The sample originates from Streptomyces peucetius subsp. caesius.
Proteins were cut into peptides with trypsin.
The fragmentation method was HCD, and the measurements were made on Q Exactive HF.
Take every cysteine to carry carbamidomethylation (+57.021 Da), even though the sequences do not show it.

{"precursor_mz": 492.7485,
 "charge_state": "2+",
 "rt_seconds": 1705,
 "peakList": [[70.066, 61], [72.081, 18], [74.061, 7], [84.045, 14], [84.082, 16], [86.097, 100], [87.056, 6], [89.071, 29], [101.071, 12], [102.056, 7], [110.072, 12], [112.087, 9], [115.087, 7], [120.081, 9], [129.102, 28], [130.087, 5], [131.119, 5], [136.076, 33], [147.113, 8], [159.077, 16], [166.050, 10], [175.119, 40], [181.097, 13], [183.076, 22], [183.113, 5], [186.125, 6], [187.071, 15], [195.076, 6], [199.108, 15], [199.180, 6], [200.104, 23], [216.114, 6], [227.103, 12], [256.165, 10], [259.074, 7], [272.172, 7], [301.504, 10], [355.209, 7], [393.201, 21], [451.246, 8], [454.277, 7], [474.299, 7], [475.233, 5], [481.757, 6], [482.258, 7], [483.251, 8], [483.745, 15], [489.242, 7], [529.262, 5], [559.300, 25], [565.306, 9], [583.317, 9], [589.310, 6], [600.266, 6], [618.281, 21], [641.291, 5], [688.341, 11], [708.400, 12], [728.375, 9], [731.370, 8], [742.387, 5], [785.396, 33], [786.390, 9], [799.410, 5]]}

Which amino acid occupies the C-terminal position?
Arginine, R.

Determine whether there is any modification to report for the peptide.
No.

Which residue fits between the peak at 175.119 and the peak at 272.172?
A difference of 97.053 is observed; it matches proline (P), residue mass 97.053.

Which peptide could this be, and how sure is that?
AQPEWTPR
Reliability: near certain

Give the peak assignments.
immonium P = 70.066, immonium T = 74.061, immonium E-H2O = 84.045, immonium Q = 101.071, immonium E = 102.056, immonium R-NH3 = 112.087, y1 = 175.119, b2-NH3 = 183.076, b2 = 200.104, y2 = 272.172, y3-H2O = 355.209, y6^2 = 393.201, p-H2O^2 = 483.745, y4 = 559.300, y5 = 688.341, y6 = 785.396